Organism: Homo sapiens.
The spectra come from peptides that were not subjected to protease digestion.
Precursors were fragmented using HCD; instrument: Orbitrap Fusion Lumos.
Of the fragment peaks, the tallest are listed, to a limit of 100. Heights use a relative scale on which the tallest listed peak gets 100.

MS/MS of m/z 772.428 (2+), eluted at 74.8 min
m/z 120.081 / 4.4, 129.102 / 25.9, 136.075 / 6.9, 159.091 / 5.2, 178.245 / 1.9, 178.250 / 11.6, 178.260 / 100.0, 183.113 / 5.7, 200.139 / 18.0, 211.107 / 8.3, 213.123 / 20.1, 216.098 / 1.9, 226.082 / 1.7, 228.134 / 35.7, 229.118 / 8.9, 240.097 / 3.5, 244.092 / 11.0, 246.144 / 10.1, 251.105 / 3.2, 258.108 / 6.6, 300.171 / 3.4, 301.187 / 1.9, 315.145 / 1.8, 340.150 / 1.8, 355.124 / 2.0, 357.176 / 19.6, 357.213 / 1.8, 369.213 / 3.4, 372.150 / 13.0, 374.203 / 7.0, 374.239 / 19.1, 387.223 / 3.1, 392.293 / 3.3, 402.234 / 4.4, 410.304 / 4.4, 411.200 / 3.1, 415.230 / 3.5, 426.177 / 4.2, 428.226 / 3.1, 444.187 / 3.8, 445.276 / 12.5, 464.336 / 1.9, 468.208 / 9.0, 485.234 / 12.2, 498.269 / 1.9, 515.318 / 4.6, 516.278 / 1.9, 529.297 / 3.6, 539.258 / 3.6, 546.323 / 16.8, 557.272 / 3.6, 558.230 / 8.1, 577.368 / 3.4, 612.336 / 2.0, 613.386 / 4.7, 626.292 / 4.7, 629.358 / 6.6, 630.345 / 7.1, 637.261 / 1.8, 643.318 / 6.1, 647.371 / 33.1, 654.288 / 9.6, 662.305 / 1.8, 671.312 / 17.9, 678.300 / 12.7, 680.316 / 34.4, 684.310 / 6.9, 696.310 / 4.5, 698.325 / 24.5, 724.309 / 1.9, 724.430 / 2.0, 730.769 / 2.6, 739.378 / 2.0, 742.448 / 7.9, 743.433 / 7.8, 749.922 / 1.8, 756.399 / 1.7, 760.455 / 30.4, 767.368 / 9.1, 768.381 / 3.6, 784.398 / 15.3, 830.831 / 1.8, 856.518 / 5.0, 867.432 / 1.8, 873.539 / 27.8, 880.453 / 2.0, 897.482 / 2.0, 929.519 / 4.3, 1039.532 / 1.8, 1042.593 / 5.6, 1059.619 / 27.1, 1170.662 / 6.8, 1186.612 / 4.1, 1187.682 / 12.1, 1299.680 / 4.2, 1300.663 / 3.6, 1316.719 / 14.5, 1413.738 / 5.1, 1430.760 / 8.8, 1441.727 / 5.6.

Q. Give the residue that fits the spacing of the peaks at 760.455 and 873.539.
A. The interval measures 113.084 and matches leucine or isoleucine (L/I), residue mass 113.084.

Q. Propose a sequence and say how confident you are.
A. INEQWLLTTAKNL (confident)

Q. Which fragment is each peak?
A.
159.091,imm. W
200.139,a2
211.107,b2-17
216.098,internal-NE-28
226.082,internal-NE-18
228.134,b2
229.118,y2-17
240.097,internal-EQ-18
244.092,internal-NE
246.144,y2
258.108,internal-EQ
300.171,internal-WL
301.187,internal-TAK
315.145,internal-QW
340.150,b3-17
357.176,b3
357.213,y3-17
372.150,internal-NEQ
374.239,y3
387.223,internal-LTTA
402.234,internal-TTAK
415.230,internal-TAKN
426.177,internal-EQW-18
428.226,internal-QWL
444.187,internal-EQW
445.276,y4
468.208,b4-17
485.234,b4
529.297,y5-17
546.323,y5
557.272,internal-EQWL
558.230,internal-NEQW
629.358,y6-18
630.345,y6-17
643.318,a5
647.371,y6
654.288,b5-17
671.312,b5
742.448,y7-18
743.433,y7-17
756.399,a6
760.455,y7
767.368,b6-17
784.398,b6
856.518,y8-17
873.539,y8
880.453,b7-17
897.482,b7
1042.593,y9-17
1059.619,y9
1187.682,y10
1299.680,y11-17
1316.719,y11
1413.738,y12-17
1430.760,y12

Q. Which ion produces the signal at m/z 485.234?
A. What appears at m/z 485.234 is b4, namely the first 4 residues (INEQ), charge 1+.